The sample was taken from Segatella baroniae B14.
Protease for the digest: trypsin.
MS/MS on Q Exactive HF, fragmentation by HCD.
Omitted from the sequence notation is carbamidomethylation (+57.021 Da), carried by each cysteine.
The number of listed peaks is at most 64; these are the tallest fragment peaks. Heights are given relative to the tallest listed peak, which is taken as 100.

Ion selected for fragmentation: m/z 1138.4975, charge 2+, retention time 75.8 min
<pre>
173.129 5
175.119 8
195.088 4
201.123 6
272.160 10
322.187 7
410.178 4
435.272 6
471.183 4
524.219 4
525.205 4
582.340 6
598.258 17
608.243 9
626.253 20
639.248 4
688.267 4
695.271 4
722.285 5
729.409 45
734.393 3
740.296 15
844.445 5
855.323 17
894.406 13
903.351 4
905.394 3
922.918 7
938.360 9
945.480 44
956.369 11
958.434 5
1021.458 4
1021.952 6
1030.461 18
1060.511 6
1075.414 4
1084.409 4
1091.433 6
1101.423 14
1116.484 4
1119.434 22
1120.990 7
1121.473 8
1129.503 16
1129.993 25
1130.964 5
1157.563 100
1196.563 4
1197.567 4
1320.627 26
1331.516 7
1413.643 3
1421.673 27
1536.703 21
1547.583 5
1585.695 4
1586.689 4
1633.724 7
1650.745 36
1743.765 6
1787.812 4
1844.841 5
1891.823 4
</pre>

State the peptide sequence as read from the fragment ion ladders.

The uncharged mass of the precursor at m/z 1138.4975 (2+) is 2274.980 Da.

Reading the y ions from the C-terminus, with water plus a proton (19.018) as the start:
y1 175.119: +156.101 = R
y2 322.187: +147.068 = F
y3 435.272: +113.085 = L/I
y4 582.340: +147.068 = F
y5 729.409: +147.069 = F
y7 945.480: +216.071 = possibly D + T, or E + S
y8 1060.511: +115.031 = D
y9 1157.563: +97.052 = P
y10 1320.627: +163.064 = Y
y11 1421.673: +101.046 = T
y12 1536.703: +115.030 = D
y13 1650.745: +114.042 = N
y14 1787.812: +137.067 = H
y15 1844.841: +57.029 = G
The last y ion falls 431.15 short of MH+, which corresponds to an unassigned stretch

b ions: N-terminus first, starting mass one proton (1.007):
b(n) 626.253: +625.246 = an unassigned stretch
b(n) 740.296: +114.043 = N
b(n) 855.323: +115.027 = D
b(n) 956.369: +101.046 = T
b(n) 1119.434: +163.065 = Y
b(n) 1331.516: +212.082 = possibly D + P
b(n) 1547.583: +216.067 = possibly D + T, or E + S

Combined: {431.15}GHNDTYPD{216.067}FFLFR. These steps give only the mass of each gap. Mass does not tell L from I, so L stands for either.

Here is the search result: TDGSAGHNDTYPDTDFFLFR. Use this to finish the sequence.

TDGSA accounts for the 431.15 gap (calc. 431.165).
TD accounts for the 216.067 gap (calc. 216.075).
Total: 2274.982 Da calculated, 2274.980 Da from the precursor.

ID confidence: 99%
Fragment matches: y9+ at 1157.563 | y5+ at 729.409 | y7+ at 945.480 | y13+ at 1650.745 | y11+ at 1421.673 | y10+ at 1320.627 | parent-NH3++ at 1129.993 | b11+ at 1119.434 | y12+ at 1536.703 | b7+ at 626.253 | y18++ at 1030.461 | a7+ at 598.258 | b9+ at 855.323 | parent-H2O++ at 1129.503 | b8+ at 740.296 | b11-H2O+ at 1101.423 | y14++ at 894.406 | b10+ at 956.369 | b7-H2O+ at 608.243 | b10-H2O+ at 938.360 | y1+ at 175.119 | b13+ at 1331.516 | y15++ at 922.918 | y2+ at 322.187 | y13-NH3+ at 1633.724 | y4+ at 582.340 | a11+ at 1091.433 | y3+ at 435.272 | y18-NH3++ at 1021.952 | y8+ at 1060.511 | b15+ at 1547.583 | b8-H2O+ at 722.285 | y15+ at 1844.841 | y16++ at 958.434 | y18-H2O++ at 1021.458 | int. GH at 195.088 | y14+ at 1787.812 | b6-H2O+ at 471.183